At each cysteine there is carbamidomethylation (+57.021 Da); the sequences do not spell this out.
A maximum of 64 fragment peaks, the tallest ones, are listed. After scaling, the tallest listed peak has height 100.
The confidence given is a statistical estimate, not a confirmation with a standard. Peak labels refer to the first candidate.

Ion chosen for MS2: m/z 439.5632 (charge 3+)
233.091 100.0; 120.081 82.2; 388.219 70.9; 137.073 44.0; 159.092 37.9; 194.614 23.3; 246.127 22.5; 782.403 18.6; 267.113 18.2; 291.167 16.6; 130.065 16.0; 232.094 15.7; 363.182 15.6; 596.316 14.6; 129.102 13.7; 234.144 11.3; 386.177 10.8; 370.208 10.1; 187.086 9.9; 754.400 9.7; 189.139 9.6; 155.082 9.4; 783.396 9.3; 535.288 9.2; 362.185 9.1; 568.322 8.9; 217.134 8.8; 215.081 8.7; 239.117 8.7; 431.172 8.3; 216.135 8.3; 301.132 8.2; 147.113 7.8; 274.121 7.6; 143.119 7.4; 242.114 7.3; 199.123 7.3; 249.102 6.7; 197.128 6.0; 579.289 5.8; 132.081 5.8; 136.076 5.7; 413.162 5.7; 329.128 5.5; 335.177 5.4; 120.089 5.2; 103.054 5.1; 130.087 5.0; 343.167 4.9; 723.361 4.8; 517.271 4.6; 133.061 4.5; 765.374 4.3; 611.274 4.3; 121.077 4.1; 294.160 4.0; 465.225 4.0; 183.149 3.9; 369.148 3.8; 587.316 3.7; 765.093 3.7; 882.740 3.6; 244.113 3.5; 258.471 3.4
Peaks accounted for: y1 at 147.113 | y2 at 234.144 | y3 at 291.167 | y4 at 388.219 | y4^2 at 194.614 | y5 at 535.288 | b3 at 386.177 | b5 at 596.316 | b6 at 782.403 | y1-H2O at 129.102 | y1-NH3 at 130.087 | y2-H2O at 216.135 | y4-H2O at 370.208 | y5-H2O at 517.271 | b3-NH3 at 369.148 | b4-H2O at 465.225 | b5-NH3 at 579.289 | b6-NH3 at 765.374 | a5 at 568.322 | a6 at 754.400 | internal-PG at 155.082 | internal-PGS at 242.114 | imm. F at 120.081 | imm. W at 159.092
Proposed peptide: NDRPLWFPGSK [confident, 99%]
Mods: none
Theoretical neutral mass: 1315.6673 Da
Explained intensity: 48%
Bonds covered: 7 of 10
Source protein: Chlorophyll a-b binding protein, chloroplastic (LOC112287759, A0A2K1K0C7)
Residues: 63-73
Organism: Physcomitrium patens
Observed mass: 1315.668 Da
Stretches of unproven order: N1-R3, P4-L5

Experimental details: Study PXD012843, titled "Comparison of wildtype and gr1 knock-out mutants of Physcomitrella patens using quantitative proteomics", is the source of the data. Organism: Physcomitrium patens. Conditions of this sample: material: protonema; treatment: high light; time: 1 h; mixed genotypes: wild type background (plastid roGFP2 sensor line) and gr1 knockout. The peptides come from proteins digested with trypsin. Spectra from Q Exactive, fragmentation method HCD.